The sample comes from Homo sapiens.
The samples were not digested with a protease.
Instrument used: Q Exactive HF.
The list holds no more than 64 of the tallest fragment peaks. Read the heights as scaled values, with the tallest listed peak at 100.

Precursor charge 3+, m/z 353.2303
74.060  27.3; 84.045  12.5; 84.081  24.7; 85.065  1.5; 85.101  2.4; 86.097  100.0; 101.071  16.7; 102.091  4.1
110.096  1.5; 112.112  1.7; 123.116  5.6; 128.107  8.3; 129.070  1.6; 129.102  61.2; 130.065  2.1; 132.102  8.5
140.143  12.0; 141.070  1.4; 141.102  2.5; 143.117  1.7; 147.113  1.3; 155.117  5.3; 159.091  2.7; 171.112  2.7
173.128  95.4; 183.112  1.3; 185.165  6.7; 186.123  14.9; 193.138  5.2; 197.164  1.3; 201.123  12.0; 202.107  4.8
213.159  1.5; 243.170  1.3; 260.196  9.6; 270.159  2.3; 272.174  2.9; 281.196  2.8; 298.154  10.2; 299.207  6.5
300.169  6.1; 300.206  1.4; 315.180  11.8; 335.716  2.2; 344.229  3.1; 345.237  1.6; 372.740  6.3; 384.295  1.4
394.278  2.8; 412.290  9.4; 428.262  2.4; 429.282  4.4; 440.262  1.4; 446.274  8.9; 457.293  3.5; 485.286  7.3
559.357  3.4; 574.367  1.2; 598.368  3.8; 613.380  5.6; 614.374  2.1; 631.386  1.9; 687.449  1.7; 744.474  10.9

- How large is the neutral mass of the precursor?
  By the relation M = (m/z − 1.00728) × 3, M is 1056.669 Da.

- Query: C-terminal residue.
  L/I (leucine or isoleucine).

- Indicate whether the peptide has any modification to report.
  No, there is none to report.

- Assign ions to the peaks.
  m/z 74.06: a1+
m/z 84.08: immonium K-NH3
m/z 86.10: immonium L/I
m/z 132.10: y1+
m/z 143.12: LG-CO internal
m/z 159.09: immonium W
m/z 171.11: LG internal
m/z 173.13: a2+
m/z 183.11: b2-H2O+
m/z 185.17: VL-CO internal
m/z 186.12: GK internal
m/z 201.12: b2+
m/z 213.16: VL internal
m/z 243.17: y2-NH3+
m/z 260.20: y2+
m/z 272.17: IW-CO internal
m/z 299.21: LGK internal
m/z 300.17: IW internal
m/z 315.18: WK internal
m/z 335.72: y5-NH3++
m/z 344.23: y5++
m/z 372.74: y6++
m/z 412.29: LGKI internal
m/z 428.26: y3-H2O+
m/z 429.28: y7++
m/z 446.27: y3+
m/z 485.29: GKIW internal
m/z 559.36: y4+
m/z 687.45: y5+
m/z 744.47: y6+

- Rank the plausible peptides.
  TVLGKIWKL (99%)

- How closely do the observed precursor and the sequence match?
  -0.5 ppm, based on a calculated m/z of 353.2305.

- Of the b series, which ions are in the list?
  b2.